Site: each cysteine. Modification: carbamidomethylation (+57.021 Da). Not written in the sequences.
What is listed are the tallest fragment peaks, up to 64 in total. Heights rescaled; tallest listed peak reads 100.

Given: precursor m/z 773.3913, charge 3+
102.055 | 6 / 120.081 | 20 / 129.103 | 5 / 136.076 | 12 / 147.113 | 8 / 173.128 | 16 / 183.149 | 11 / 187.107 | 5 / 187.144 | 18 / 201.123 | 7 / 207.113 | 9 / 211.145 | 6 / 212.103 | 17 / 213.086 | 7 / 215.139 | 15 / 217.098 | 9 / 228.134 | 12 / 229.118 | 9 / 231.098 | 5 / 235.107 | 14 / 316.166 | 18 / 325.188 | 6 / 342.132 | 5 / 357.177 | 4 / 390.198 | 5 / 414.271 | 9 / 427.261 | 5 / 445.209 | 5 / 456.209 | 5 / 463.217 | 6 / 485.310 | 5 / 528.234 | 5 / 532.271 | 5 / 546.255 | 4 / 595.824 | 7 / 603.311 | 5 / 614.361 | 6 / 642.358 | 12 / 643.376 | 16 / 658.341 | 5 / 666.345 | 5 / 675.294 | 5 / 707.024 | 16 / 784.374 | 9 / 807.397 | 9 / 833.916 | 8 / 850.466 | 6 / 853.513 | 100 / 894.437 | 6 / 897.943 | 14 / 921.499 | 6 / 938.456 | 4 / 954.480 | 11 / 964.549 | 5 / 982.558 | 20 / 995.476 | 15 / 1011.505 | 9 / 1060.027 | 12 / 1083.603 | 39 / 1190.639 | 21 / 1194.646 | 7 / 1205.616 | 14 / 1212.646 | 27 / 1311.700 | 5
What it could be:
- TIETVNPATGEPITSFQAANEK, probability 0.90
Mods: none; Elemental formula: C100H160N26O37; Precursor mass error: +3.6 ppm; Neutral mass: 2317.152 Da
Ions assigned: 102.055 (immonium E); 120.081 (immonium F); 129.103 (y1-H2O); 147.113 (y1); 187.144 (a2); 215.139 (b2); 390.198 (y3); 532.271 (y5); 603.311 (y11²⁺); 658.341 (b6); 807.397 (y7); 894.437 (y8); 995.476 (y9); 1205.616 (y11)

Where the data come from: Proteins were proteolysed with trypsin. MS/MS fragmentation: HCD.